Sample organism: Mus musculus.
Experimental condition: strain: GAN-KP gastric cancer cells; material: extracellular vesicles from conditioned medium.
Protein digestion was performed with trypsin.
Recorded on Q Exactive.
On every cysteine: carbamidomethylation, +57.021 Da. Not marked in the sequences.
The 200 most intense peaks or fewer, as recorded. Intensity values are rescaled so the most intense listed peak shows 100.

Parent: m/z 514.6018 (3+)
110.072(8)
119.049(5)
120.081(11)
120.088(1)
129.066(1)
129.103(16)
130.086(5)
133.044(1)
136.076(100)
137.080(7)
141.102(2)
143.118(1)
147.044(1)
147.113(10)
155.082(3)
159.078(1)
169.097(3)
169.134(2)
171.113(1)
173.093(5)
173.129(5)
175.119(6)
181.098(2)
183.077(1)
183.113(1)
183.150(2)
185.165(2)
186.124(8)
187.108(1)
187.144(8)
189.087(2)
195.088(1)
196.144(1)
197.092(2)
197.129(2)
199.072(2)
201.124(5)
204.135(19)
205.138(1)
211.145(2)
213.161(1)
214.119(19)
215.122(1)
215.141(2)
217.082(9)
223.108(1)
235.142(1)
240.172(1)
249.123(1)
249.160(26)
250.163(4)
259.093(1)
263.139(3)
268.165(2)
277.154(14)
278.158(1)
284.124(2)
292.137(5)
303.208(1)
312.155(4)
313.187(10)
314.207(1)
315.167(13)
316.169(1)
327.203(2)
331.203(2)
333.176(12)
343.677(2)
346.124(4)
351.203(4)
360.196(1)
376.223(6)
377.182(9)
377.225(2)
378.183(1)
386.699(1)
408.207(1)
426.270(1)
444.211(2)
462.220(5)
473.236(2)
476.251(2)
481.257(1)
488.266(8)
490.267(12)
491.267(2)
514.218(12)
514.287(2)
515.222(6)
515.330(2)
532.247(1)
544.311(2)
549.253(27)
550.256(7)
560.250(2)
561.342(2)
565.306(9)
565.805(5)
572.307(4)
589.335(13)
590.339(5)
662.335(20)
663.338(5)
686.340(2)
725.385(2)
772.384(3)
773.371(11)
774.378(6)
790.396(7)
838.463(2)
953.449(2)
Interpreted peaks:
| m/z | ion |
|---|---|
| 147.113 | y1 |
| 204.135 | y2 |
| 333.176 | y3 |
| 462.220 | y4 |
| 549.253 | y5 |
| 662.335 | y6 |
| 790.396 | y7 |
| 277.154 | b2 |
| 376.223 | b3 |
| 490.267 | b4 |
| 589.335 | b5 |
| 129.103 | y1-H2O |
| 130.086 | y1-NH3 |
| 186.124 | y2-H2O |
| 187.108 | y2-NH3 |
| 315.167 | y3-H2O |
| 444.211 | y4-H2O |
| 772.384 | y7-H2O |
| 773.371 | y7-NH3 |
| 386.699 | y7-H2O^2+ |
| 473.236 | b4-NH3 |
| 572.307 | b5-NH3 |
| 249.160 | a2 |
| 561.342 | a5 |
| 173.129 | internal IS-CO |
| 183.113 | internal IS-H2O |
| 185.165 | internal IV-CO |
| 189.087 | internal SE-CO |
| 199.072 | internal SE-H2O |
| 201.124 | internal IS |
| 213.161 | internal IV |
| 214.119 | internal VN |
| 217.082 | internal SE |
| 259.093 | internal EE |
| 263.139 | internal VY |
| 313.187 | internal VNV |
| 327.203 | internal IVN |
| 346.124 | internal SEE |
| 377.182 | internal NVY |
| 426.270 | internal IVNV |
| 476.251 | internal VNVY |
| 136.076 | immonium Y |
| 137.080 | immonium Y 13C |
| 205.138 | y2 13C |
| 215.122 | internal VN 13C |
| 250.163 | a2 13C |
| 278.158 | b2 13C |
| 316.169 | y3-H2O 13C |
| 377.225 | b3 13C |
| 378.183 | internal NVY 13C |
| 491.267 | b4 13C |
| 550.256 | y5 13C |
| 590.339 | b5 13C |
| 663.338 | y6 13C |
| 774.378 | y7-NH3 13C |
Sequences that fit:
1. YIVNVYQISEEGK | high, 99%
PTMs: none
Calculated monoisotopic mass: 1540.7773 Da
Explained intensity: 74%
Protein: Fibronectin (Fn1, P11276)
Position in protein: 785-797
Taxon: Mus musculus
Order not shown by the fragments: Y1-I2